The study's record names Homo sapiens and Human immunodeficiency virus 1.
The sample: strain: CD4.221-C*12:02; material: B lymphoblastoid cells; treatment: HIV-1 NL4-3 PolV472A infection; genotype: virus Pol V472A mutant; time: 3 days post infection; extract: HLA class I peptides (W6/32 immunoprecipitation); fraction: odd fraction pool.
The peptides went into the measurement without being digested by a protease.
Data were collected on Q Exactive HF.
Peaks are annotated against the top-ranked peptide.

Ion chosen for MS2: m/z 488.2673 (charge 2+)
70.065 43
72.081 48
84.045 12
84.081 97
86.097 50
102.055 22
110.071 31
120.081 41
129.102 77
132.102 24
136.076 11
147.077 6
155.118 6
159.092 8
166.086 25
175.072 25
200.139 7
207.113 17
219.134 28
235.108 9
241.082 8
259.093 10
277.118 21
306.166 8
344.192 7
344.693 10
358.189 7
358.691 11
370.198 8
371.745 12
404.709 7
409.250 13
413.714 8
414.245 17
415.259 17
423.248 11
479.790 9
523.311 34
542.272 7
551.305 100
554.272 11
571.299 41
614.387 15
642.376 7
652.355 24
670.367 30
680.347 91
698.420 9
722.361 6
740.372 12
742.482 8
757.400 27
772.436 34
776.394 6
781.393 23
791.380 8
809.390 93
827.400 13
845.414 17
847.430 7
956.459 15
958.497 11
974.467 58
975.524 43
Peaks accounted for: immonium V = 72.081 | immonium K-17 = 84.081 | immonium L/I = 86.097 | immonium H = 110.071 | immonium F = 120.081 | y1 = 132.102 | b2 = 200.139 | y2 = 219.134 | y3 = 306.166 | b7-18^2 = 370.198 | b8-18^2 = 413.714 | b5-17 = 554.272 | b5 = 571.299 | a6 = 642.376 | b6-18 = 652.355 | b6 = 670.367 | b7-17 = 740.372 | b7 = 757.400 | y7 = 776.394 | b8-17 = 827.400 | y8 = 847.430 | prec = 975.524
Possible identities:
1) KAFSHVSSL [0.99]
Precursor error: +1.6 ppm
Matched intensity: 38%
Backbone bonds with an ion: 6 of 8
Protein match: Zinc finger protein 181 (ZNF181, Q2M3W8)
Location: 300-308
Protein's organism: Homo sapiens